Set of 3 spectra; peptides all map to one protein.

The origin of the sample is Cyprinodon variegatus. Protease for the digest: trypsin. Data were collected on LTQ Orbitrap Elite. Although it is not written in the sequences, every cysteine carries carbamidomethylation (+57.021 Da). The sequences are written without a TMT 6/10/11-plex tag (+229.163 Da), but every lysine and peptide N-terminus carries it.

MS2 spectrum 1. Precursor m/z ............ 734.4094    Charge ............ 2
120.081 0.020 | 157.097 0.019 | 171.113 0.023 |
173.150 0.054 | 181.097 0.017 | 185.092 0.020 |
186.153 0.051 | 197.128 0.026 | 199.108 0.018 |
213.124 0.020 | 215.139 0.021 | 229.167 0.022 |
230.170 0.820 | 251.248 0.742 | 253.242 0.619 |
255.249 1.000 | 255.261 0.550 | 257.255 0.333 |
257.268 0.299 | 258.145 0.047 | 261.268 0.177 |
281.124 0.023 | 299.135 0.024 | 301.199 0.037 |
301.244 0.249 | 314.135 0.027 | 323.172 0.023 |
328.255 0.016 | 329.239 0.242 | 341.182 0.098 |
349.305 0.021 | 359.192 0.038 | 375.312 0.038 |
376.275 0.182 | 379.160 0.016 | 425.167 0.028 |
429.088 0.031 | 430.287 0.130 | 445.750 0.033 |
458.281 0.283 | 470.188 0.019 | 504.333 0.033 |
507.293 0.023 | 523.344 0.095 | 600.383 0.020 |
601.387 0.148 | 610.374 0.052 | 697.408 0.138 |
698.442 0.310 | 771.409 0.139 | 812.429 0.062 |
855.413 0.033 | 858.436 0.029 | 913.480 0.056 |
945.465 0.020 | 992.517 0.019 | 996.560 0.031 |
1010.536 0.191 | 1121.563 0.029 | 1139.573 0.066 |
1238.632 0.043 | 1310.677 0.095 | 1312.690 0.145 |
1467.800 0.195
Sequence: VEPTDSSFK
Est. probability: 99%
Labelled peaks:
Imm-F 120.081
whole tag 230.170
a1+ 301.244
int PTD 314.135
b1+ 329.239
y1+ 376.275
a2+ 430.287
b2+ 458.281
y2+ 523.344
y3+ 610.374
y4+ 697.408
b5+ 771.409
y5+ 812.429
b6+ 858.436
y6+ 913.480
b7+ 945.465
y7-H2O+ 992.517
y7+ 1010.536
y8-H2O+ 1121.563
y8+ 1139.573
parent+ 1467.800

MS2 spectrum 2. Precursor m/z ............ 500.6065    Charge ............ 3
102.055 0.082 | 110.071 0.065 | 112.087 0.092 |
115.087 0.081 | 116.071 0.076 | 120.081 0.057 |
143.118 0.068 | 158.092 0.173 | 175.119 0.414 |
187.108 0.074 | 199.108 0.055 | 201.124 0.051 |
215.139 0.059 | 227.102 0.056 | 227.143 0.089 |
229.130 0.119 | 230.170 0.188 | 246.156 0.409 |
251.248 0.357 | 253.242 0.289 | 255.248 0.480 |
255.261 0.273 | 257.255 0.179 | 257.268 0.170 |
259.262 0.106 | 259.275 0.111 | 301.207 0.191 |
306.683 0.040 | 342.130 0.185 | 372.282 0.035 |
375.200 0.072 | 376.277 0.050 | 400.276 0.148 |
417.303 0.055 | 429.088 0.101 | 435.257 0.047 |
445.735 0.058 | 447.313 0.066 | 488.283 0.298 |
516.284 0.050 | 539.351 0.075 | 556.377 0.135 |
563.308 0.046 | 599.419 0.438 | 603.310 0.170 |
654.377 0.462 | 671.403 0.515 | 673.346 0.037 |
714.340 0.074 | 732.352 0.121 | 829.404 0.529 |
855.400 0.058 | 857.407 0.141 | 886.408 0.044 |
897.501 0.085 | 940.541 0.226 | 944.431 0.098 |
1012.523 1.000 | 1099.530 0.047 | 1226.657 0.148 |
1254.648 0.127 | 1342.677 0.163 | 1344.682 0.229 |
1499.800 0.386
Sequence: AVRDPEDLEAR
Est. probability: 99%
Labelled peaks:
Imm-E 102.055
Imm-R-NH3 112.087
y1-NH3+ 158.092
y1+ 175.119
int PE-CO 199.108
int PE 227.102
y2-NH3+ 229.130
whole tag 230.170
y2+ 246.156
b1+ 301.207
int DPE 342.130
a2+ 372.282
y3+ 375.200
b2+ 400.276
y4+ 488.283
b3-NH3+ 539.351
b3+ 556.377
b8++ 563.308
y5+ 603.310
b4-NH3+ 654.377
b4+ 671.403
y6-H2O+ 714.340
y6+ 732.352
y7+ 829.404
b6+ 897.501
y8+ 944.431
b7+ 1012.523
a9+ 1226.657
b9+ 1254.648
parent+ 1499.800

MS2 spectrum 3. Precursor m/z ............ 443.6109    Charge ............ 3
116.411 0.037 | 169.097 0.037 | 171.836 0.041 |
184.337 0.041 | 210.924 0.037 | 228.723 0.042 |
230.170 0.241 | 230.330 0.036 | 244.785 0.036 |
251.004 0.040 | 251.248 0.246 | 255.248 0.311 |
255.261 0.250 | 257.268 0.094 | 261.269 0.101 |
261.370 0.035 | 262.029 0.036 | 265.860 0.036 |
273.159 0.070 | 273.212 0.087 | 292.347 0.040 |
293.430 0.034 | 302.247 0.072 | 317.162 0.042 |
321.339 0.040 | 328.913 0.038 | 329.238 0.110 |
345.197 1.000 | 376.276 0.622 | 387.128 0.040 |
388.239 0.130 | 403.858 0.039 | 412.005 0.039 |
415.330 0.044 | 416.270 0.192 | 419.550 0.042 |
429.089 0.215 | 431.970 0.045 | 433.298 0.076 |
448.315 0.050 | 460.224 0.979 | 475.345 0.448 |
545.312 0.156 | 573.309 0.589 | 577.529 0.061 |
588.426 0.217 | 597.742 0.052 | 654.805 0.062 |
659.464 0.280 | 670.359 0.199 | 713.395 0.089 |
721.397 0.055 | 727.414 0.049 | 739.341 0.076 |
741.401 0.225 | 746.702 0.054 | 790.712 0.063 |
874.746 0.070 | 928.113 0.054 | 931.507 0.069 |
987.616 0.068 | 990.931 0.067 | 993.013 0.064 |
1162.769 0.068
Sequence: DDIPALVK
Est. probability: 99%
Labelled peaks:
int PA 169.097
whole tag 230.170
b1+ 345.197
y1+ 376.276
b2+ 460.224
y2+ 475.345
a3+ 545.312
b3+ 573.309
y3+ 588.426
y4+ 659.464
b4+ 670.359
b5+ 741.401

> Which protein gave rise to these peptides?
Hydroxyacid-oxoacid transhydrogenase, mitochondrial (A0A3Q2EES6).

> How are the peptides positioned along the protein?
VEPTDSSFK (64-72), AVRDPEDLEAR (249-259), DDIPALVK (380-387).

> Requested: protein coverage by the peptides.
28 of its 419 residues (7%).